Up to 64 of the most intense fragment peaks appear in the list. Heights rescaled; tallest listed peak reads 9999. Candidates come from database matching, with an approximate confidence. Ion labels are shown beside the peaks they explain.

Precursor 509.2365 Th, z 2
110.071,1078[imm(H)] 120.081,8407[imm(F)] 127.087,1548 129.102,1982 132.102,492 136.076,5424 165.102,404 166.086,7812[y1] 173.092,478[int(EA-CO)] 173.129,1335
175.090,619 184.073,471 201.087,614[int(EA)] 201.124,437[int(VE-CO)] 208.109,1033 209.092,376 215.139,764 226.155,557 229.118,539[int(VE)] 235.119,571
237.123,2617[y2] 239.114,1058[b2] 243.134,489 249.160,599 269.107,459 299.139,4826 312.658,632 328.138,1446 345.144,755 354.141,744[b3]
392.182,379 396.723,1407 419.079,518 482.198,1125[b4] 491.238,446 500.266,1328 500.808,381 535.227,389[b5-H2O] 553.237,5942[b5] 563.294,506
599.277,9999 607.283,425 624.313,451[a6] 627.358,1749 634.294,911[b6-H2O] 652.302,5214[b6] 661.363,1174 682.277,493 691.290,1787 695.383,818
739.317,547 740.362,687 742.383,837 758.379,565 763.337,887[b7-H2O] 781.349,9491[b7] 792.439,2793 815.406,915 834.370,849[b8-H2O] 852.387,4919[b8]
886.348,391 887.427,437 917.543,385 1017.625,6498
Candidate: THDQAVEAF, probability 0.99
Mods: none
Formula: C44H64N12O16
Theoretical neutral mass: 1016.4563 Da
Precursor mass error: +2.1 ppm
Bond coverage: 7 of 8
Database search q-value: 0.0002
Protein: E3 ubiquitin-protein ligase PDZRN3 (PDZRN3, Q9UPQ7)
Protein positions: 316-324
Observed mass: 1016.458 Da
Residues whose order the peaks leave open: T1-H2

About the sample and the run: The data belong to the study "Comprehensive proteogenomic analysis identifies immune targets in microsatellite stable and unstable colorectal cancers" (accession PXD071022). The sample under study is from Homo sapiens. Conditions of this sample: material: primary tumor tissue (colon); clinical group: colorectal adenocarcinoma; extract: HLA class I peptides (W6/32 immunoprecipitation). Sample preparation did not include digestion with a protease. The instrument used was Orbitrap Ascend.